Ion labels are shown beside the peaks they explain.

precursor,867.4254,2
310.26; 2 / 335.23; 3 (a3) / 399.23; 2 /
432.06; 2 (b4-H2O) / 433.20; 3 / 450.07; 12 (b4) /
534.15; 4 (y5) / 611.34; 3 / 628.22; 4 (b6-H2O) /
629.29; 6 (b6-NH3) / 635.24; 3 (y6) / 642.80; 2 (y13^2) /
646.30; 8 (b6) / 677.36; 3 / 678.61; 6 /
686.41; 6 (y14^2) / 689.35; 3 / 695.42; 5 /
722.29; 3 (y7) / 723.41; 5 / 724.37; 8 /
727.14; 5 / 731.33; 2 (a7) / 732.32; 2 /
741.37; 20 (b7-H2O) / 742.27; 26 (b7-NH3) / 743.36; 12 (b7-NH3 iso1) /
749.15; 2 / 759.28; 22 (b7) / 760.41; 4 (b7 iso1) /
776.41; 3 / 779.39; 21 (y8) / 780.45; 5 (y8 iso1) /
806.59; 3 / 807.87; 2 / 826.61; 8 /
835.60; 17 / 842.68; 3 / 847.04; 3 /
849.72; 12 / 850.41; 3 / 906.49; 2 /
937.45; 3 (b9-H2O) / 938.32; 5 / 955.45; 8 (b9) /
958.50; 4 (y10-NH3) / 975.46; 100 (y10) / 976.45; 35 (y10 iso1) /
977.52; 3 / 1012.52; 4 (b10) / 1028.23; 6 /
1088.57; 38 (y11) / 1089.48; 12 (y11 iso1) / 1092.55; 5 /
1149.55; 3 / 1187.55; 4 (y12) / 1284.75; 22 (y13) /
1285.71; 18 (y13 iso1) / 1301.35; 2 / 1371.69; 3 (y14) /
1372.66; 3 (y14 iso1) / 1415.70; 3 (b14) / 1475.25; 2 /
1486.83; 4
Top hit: M(ox)TNSPVLPVGSTTNGSR [very high]
Modified residues: oxidation on M1
Molecular formula: C70H120N22O27S
Calculated mass: 1732.8414 Da
Mass error: -3.0 ppm
Intensity explained: 76%
Bond coverage: 10 of 16
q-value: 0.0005
Measured neutral mass: 1732.836 Da

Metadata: Taxon: Homo sapiens. Experimental condition: strain: CAL-51; material: cell lysate immunoprecipitate; health: breast carcinoma; treatment: control IgG; extract: SDS-PAGE gel band above 170 kDa. Digestion: trypsin. Instrument for these spectra: LTQ Orbitrap Elite. Expect fragment mass errors of up to 0.5 m/z.